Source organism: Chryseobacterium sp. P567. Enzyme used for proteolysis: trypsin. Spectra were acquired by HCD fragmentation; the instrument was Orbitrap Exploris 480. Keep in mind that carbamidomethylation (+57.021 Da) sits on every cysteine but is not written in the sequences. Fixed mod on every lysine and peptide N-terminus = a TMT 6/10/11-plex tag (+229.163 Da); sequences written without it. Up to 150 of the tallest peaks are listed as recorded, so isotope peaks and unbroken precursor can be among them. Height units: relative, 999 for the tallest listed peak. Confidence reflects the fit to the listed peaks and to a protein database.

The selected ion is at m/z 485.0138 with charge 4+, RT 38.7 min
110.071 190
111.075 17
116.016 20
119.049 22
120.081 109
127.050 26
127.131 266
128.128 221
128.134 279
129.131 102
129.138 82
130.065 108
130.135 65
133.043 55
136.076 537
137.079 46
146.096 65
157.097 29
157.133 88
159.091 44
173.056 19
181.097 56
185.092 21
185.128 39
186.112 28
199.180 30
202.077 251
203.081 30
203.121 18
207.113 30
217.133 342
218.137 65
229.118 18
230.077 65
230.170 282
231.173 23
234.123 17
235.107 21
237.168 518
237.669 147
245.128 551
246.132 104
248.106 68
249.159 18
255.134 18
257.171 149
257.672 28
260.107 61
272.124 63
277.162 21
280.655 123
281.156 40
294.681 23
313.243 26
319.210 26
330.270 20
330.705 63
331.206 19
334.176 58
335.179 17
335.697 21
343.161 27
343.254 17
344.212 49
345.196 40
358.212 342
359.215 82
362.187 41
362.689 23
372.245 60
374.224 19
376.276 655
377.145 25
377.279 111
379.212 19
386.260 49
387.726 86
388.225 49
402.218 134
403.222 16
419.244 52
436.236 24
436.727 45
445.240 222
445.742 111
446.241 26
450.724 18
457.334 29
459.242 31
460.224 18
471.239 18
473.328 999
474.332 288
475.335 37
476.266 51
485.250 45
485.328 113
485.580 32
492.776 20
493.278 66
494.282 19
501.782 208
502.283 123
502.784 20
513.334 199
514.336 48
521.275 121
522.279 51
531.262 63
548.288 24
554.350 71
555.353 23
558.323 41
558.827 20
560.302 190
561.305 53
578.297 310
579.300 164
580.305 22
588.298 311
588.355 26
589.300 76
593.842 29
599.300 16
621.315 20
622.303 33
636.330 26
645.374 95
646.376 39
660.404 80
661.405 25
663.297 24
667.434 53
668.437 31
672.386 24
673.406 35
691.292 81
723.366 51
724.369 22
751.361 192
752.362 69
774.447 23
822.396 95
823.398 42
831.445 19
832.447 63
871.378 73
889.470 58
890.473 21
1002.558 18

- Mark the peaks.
  376.276 (y1); 513.334 (y2); 257.171 (y2²⁺); 660.404 (y3); 330.705 (y3²⁺); 774.447 (y4); 387.726 (y4²⁺); 889.470 (y5); 445.240 (y5²⁺); 1002.558 (y6); 501.782 (y6²⁺); 558.323 (y7²⁺); 593.842 (y8²⁺); 345.196 (b1); 402.218 (b2); 588.298 (b3); 751.361 (b4); 822.396 (b5); 379.212 (y4-NH3²⁺); 436.727 (y5-NH3²⁺); 374.224 (a2); 560.302 (a3); 723.366 (a4); 343.161 (internal LN(deam)N); 377.145 (internal N(deam)NF); 110.071 (imm(H)); 120.081 (imm(F)); 136.076 (imm(Y)); 159.091 (imm(W)); 230.170 (cleaved tag); 127.131 (reporter ion); 128.128 (reporter ion); 128.134 (reporter ion); 129.131 (reporter ion); 129.138 (reporter ion); 130.135 (reporter ion); 111.075 (imm(H) M+1); 137.079 (imm(Y) M+1); 231.173 (cleaved tag M+1); 257.672 (y2²⁺ M+1); 331.206 (y3²⁺ M+1); 377.279 (y1 M+1); 388.225 (y4²⁺ M+1); 403.222 (b2 M+1); 445.742 (y5²⁺ M+1); 446.241 (y5²⁺ M+2); 502.283 (y6²⁺ M+1); 502.784 (y6²⁺ M+2); 514.336 (y2 M+1); 558.827 (y7²⁺ M+1); 561.305 (a3 M+1); 589.300 (b3 M+1); 661.405 (y3 M+1); 724.369 (a4 M+1); 752.362 (b4 M+1); 823.398 (b5 M+1); 890.473 (y5 M+1)

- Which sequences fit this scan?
  - DGWYAILN(deam)NFHK	98%

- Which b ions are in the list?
  b1, b2, b3, b4 and b5.